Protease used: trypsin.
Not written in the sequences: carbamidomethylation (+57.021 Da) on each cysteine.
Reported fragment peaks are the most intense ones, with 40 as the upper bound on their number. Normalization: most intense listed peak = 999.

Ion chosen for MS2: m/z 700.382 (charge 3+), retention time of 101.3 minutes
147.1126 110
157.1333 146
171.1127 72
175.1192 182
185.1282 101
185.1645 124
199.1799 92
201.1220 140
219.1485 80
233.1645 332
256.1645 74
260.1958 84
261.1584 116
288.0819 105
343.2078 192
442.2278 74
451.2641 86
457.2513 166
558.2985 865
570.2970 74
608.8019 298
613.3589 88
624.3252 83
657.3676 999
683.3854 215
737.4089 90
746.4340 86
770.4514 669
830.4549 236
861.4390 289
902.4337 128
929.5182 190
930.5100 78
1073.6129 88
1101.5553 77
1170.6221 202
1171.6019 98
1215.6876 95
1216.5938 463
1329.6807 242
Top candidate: LGDRLQFVGDDLLVTNPAR (confidence 99%)
Mods: none
Formula: C92H151N27O29
Intensity explained: 63%
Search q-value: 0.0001
Neutral mass: 2098.124 Da
Order taken from the database: L1-G2, D3-Q6, G9-D11, P17-A18
Assignments:
ion	m/z
b2	171.11
y1	175.12
internal VT	201.12
internal GDD	288.08
y3	343.21
y4	457.25
y5	558.30
b11++	608.80
y6	657.37
b6	683.39
y7	770.45
b7	830.45
b8	929.52
b11	1216.59
b12	1329.68